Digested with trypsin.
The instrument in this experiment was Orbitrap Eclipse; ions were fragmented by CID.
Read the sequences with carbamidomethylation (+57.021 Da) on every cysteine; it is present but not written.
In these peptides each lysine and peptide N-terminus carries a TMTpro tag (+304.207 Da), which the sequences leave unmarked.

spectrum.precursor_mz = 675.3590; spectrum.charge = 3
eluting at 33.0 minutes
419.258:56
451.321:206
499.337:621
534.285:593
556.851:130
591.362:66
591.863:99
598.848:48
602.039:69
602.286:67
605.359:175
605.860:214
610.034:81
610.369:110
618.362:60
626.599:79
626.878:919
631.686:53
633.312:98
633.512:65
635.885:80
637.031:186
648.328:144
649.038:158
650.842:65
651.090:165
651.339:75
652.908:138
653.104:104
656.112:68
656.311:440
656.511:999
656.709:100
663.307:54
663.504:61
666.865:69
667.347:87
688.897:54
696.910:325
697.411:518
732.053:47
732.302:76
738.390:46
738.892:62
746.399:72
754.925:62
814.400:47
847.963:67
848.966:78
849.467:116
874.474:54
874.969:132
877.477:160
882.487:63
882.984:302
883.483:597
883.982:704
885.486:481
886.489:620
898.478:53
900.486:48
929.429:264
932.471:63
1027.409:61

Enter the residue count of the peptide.
Peptide length = 9 residues.

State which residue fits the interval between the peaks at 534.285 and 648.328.
Difference 114.043, in line with asparagine (N) (residue mass 114.043).

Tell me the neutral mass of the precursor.
Neutral mass = 3 × (m/z − 1.00728) = 2023.055 Da.

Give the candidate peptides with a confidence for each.
NDNPS[Phospho]DNKK 0.99

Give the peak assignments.
- 451.321: y1
- 499.337: y3++
- 556.851: y4++
- 419.258: b1
- 534.285: b2
- 648.328: b3
- 1027.409: b6
- 591.362: y5-H3PO4++
- 696.910: y7-H3PO4++
- 814.400: b5-H3PO4
- 929.429: b6-H3PO4
- 738.390: b8-H3PO4++
- 697.411: y7-H3PO4++ isotope
- 738.892: b8-H3PO4++ isotope

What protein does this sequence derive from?
GTPase-activating protein, putative (PF3D7_1405100, Q8IM43), residues 743 to 751.

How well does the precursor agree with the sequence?
Theoretical m/z 675.3592; mass error -0.3 ppm.